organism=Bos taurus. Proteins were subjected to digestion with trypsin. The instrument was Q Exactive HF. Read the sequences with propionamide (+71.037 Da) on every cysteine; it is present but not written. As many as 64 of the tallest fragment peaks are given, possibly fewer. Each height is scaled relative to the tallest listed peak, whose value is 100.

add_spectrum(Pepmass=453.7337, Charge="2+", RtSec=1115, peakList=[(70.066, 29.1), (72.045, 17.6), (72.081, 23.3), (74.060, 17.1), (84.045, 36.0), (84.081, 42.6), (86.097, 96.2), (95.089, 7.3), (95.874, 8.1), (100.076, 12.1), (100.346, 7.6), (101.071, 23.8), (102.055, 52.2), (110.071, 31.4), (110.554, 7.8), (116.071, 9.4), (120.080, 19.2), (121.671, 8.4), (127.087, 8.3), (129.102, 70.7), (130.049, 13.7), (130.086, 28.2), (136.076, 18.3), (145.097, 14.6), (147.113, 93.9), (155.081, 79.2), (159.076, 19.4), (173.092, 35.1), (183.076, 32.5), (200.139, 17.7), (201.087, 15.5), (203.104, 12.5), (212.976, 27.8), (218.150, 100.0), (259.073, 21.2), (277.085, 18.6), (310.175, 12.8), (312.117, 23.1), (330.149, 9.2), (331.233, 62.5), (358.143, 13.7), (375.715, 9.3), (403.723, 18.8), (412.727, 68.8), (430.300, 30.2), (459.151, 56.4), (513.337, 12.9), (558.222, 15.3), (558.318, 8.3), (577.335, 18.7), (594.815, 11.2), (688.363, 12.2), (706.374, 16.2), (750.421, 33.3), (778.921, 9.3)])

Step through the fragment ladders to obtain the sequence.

From precursor m/z 453.7337 and charge 2+, the neutral mass comes to 905.453 Da.

y series | from C-terminus | start H2O + H+ (19.018):
y1 147.113: +128.095 = K
y2 218.150: +71.037 = A
y3 331.233: +113.083 = L/I
y4 430.300: +99.067 = V
y5 577.335: +147.035 = M(+15.99)
y6 706.374: +129.039 = E
From the final y ion to the whole peptide (MH+): 200.09 = a gap, perhaps A + E

Putting the steps together: <200.09>EM[Oxidation]VLAK. This is not a full sequence. Mass does not tell L from I, so L stands for either.

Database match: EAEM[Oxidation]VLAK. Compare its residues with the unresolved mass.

Gap 200.09 -> EA (200.080)
Peptide mass: 905.453 Da (calculated).

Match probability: 99%
Assignments: 72.081 immonium V, 84.045 immonium E-18, 84.081 immonium K-17, 86.097 immonium L/I, 102.055 a1, 129.102 y1-18, 130.086 y1-17, 147.113 y1, 173.092 a2, 183.076 b2-18, 200.139 y2-18, 201.087 b2, 218.150 y2, 259.073 internal-EM[Oxidation]-18, 277.085 internal-EM[Oxidation], 312.117 b3-18, 331.233 y3, 430.300 y4, 459.151 b4-18, 513.337 y5-64, 558.222 b5-18, 577.335 y5, 688.363 y6-18, 706.374 y6